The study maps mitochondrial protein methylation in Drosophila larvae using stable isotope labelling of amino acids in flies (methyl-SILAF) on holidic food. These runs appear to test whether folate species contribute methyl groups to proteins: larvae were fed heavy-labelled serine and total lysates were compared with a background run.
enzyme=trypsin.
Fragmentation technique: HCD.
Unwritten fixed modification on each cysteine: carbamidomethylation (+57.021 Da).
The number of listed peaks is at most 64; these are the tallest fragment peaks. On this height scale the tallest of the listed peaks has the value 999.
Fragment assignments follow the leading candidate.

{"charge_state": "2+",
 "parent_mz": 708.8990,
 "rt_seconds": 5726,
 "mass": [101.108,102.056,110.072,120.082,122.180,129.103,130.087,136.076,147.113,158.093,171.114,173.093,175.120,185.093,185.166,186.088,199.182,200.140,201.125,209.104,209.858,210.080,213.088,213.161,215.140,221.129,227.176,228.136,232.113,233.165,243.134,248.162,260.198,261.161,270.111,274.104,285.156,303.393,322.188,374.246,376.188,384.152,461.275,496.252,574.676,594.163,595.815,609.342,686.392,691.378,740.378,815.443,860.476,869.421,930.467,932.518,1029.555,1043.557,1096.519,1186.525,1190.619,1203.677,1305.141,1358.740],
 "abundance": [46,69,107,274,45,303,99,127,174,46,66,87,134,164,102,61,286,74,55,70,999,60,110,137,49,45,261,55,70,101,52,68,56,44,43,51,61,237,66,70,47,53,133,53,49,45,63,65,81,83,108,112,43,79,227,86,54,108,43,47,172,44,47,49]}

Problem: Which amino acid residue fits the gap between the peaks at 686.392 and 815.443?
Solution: The peaks are 129.051 apart, matching glutamate (E) with residue mass 129.043.

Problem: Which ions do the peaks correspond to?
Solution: 147.113 (y1 +K) | 686.392 (y6) | 815.443 (y7 +E) | 930.467 (y8 +D) | 1043.557 (y9 +L) | 1190.619 (y10 +F) | 595.815 (y10^2) | 227.176 (b2 +IL) | 374.246 (b3 +F) | 129.103 (y1-18) | 130.087 (y1-17) | 200.140 (y2-18) | 201.125 (y2-17) | 199.182 (a2) | 376.188 (FLD internal) | 101.108 (immonium K) | 102.056 (immonium E) | 120.082 (immonium F)

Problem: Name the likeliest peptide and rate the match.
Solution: ILFLDENTRPAK (confident)

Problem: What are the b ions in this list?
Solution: b2 and b3.

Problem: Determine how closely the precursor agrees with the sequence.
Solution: Theoretical m/z 708.8959; mass error +4.4 ppm.

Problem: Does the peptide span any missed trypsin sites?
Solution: The peptide contains none.

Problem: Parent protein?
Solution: CD109 antigen (Tep2, Q9NFV7), residues 135 to 146; it is shared, with other genes numbering 1.